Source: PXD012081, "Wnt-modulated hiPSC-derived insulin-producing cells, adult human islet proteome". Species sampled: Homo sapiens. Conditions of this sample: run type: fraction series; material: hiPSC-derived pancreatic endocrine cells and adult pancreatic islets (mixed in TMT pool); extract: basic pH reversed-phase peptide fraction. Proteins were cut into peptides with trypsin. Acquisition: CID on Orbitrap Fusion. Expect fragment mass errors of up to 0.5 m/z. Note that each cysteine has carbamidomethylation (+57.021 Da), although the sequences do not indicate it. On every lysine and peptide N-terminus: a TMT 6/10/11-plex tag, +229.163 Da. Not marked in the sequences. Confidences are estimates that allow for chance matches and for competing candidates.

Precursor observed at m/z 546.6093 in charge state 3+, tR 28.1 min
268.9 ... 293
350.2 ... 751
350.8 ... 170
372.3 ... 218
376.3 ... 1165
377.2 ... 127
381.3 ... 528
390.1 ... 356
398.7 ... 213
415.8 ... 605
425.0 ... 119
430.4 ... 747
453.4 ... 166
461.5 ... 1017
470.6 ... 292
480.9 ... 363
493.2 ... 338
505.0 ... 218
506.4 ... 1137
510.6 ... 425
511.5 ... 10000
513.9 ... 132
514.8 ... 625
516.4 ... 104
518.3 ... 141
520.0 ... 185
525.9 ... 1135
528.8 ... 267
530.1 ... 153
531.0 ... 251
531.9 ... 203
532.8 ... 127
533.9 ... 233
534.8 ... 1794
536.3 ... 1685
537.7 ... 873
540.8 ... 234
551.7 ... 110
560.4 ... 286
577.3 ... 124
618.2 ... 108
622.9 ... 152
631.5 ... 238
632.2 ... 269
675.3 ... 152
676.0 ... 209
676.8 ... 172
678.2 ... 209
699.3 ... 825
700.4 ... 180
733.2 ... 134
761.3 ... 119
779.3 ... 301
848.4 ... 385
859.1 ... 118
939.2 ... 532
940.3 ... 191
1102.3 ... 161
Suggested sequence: M[Oxidation]VTTTCYCK, 99%
Elemental formula: C63[13C]8H118N14[15N]2O21S3
Theoretical neutral mass: 1636.8029 Da
Mass error: +2.0 ppm
Cleavages seen: 5 of 8
Source protein: NF-X1-type zinc finger protein NFXL1 (NFXL1, Q6ZNB6)
Position in protein: 284-292
Neutral mass: 1636.806 Da
Peak identities:
- 376.3: y1
- 536.3: y2
- 699.3: y3
- 350.2: y3(2+)
- 430.4: y4(2+)
- 480.9: y5(2+)
- 678.2: b4
- 779.3: b5
- 390.1: b5(2+)
- 381.3: b5-18(2+)
- 461.5: b6-18(2+)
- 700.4: y3 M+1